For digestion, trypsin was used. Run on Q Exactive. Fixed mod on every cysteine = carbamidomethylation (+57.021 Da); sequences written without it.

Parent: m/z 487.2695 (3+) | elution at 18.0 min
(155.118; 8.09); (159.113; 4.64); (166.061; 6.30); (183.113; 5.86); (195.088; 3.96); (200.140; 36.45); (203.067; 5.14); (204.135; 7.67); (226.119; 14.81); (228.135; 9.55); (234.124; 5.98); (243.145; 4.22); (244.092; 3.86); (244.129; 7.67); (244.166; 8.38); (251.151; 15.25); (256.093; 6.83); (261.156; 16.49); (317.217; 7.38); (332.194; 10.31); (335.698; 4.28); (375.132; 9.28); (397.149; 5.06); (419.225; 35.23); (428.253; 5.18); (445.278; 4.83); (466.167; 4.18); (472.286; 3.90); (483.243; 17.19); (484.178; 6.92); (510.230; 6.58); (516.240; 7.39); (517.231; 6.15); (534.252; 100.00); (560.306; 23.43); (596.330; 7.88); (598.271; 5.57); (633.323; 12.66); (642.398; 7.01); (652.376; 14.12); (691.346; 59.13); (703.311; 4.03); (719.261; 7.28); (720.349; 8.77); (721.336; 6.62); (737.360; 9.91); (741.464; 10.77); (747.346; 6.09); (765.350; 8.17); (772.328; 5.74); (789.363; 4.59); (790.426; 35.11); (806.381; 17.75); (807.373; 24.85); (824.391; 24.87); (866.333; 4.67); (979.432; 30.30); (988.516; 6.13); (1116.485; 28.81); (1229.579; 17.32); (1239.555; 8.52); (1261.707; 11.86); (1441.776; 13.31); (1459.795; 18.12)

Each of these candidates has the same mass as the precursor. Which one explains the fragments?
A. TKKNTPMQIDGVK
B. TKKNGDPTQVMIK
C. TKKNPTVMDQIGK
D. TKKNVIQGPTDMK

Answer C: TKKNPTVMDQIGK.

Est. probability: 99%
Fragment assignments: y2 +GK 204.14, y3 +I 317.22, y3++ 159.11, y4 +Q 445.28, y5 +D 560.31, y6 +M 691.35, y9 +PTV 988.52, b4 472.29, b6++ +PT 335.70, y4-NH3 428.25, b4-NH3++ 228.14, b6-H2O 652.38, prec 1459.80, int. MDQ 375.13
Apparently also in the isolation window: NIIHGSDSVDSANK (3+), giving y2 261.16, y3 332.19, y4 419.23, y5 534.25, y6 633.32, y7 720.35, b7 737.36, b8 824.39, y10 979.43, y12 1229.58